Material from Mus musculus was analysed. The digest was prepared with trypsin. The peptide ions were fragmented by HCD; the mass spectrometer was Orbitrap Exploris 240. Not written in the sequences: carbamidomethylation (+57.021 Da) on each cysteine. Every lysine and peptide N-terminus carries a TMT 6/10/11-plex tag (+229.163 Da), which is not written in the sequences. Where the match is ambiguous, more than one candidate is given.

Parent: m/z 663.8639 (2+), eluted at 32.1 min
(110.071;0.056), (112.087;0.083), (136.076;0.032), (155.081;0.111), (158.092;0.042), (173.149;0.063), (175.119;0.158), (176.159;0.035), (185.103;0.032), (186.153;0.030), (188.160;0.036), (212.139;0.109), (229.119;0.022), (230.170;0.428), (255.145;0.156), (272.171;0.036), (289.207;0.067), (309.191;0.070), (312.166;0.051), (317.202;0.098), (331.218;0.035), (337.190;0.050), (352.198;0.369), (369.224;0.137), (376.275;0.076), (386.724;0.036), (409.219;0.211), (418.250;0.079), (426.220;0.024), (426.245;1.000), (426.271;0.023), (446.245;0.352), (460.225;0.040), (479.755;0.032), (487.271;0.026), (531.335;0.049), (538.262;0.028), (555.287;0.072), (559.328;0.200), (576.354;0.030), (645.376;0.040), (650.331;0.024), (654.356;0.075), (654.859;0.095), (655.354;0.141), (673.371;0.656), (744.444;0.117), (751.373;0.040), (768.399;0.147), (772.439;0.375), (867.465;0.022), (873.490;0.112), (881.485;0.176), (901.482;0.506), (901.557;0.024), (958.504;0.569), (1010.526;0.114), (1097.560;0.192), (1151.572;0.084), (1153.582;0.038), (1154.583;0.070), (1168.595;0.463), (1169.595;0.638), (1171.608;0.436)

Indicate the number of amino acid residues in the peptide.
10 residues long.

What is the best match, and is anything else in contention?
* SEINVEGPPR - 0.99

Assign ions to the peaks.
| m/z | ion |
|---|---|
| 112.09 | imm. R-NH3 |
| 155.08 | int(GP) |
| 158.09 | y1-NH3 |
| 175.12 | y1 |
| 229.12 | int(VE) |
| 230.17 | tag ion |
| 255.15 | y2-NH3 |
| 272.17 | y2 |
| 289.21 | a1 |
| 317.20 | b1 |
| 352.20 | y3-NH3 |
| 369.22 | y3 |
| 409.22 | y4-NH3 |
| 418.25 | a2 |
| 426.25 | y4 |
| 446.25 | b2 |
| 531.34 | a3 |
| 538.26 | y5-NH3 |
| 555.29 | y5 |
| 559.33 | b3 |
| 645.38 | a4 |
| 654.36 | y6 |
| 654.86 | p-H2O²⁺ |
| 655.35 | p-NH3²⁺ |
| 673.37 | b4 |
| 744.44 | a5 |
| 751.37 | y7-NH3 |
| 768.40 | y7 |
| 772.44 | b5 |
| 873.49 | a6 |
| 881.49 | y8 |
| 901.48 | b6 |
| 958.50 | b7 |
| 1010.53 | y9 |

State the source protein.
Basigin (Bsg, P18572), residues 213 to 222.

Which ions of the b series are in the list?
b1, b2, b3, b4, b5, b6 and b7.